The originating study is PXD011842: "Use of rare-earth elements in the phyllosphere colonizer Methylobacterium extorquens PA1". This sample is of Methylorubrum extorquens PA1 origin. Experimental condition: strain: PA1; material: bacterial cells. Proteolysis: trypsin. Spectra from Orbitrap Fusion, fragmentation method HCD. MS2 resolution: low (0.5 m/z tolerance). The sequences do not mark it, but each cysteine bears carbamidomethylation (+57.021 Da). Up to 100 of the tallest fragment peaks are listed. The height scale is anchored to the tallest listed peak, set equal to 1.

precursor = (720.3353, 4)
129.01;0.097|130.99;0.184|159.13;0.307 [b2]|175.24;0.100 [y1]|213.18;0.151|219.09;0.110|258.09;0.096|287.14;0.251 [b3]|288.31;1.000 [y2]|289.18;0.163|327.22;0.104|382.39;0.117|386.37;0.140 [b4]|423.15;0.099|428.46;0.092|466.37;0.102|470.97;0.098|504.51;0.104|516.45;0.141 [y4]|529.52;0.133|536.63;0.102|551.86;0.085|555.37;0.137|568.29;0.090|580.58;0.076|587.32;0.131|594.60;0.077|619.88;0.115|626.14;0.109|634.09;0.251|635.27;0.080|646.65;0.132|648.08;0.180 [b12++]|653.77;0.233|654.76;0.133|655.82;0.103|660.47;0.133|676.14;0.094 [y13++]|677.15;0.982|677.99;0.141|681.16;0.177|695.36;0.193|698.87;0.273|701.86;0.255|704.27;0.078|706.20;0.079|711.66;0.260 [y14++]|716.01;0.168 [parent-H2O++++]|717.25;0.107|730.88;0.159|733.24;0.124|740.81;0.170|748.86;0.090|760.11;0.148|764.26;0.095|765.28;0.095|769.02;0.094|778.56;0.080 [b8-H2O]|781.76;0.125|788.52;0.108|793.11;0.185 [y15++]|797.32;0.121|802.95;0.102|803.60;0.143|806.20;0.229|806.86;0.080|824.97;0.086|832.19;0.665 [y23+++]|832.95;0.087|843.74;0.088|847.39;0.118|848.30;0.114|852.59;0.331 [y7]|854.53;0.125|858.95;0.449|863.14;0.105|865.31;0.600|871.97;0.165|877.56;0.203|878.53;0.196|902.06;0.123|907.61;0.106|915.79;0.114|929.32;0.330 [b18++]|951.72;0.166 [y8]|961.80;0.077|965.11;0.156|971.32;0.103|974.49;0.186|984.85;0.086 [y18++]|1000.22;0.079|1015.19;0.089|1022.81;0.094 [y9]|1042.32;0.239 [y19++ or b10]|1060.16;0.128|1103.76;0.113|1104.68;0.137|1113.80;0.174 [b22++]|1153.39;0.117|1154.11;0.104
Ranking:
1. SAQVSEGHDMDHYAADAAAVAQHLDLR (0.99)
Formula: C120H184N38O43S
Calculated monoisotopic mass: 2877.3100 Da
Bond coverage: 14 of 26
Protein match: Non-heme haloperoxidase (TK0001_1926, A0A2N9AMF4)
Protein positions: 63-89
Organism: Methylorubrum extorquens
Precursor neutral mass: 2877.312 Da
Order not fixed by the main ion series: S1-A2, S5-D9, M10-H12, A15-A18, A21-Q22, L24-D25